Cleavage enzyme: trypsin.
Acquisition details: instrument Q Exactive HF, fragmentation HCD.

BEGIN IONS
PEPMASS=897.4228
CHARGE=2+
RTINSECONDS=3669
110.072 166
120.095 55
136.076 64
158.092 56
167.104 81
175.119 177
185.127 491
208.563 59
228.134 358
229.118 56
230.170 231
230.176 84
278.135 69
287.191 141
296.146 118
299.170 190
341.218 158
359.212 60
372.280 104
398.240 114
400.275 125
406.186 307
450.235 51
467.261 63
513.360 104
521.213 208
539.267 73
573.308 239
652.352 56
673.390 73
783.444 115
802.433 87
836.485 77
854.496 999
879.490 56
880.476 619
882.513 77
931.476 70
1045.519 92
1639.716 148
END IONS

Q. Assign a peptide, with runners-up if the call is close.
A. {"(+229.16)-GLLC(+57.02)EENIDDC(+57.02)AR": "very high"}

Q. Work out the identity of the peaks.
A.
406.186 → y3
230.170 → whole tag
521.213 → y4
175.119 → y1
287.191 → b1
400.275 → b2
513.360 → b3
372.280 → a2
1045.519 → b7
802.433 → b5
673.390 → b4
931.476 → b6
158.092 → y1-NH3

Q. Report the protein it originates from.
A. Neurogenic locus notch homolog protein 2 (NOTCH2, Q04721), residues 1219 to 1231.

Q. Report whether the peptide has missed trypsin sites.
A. Zero missed sites.

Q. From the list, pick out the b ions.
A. b1, b2, b3, b4, b5, b6 and b7.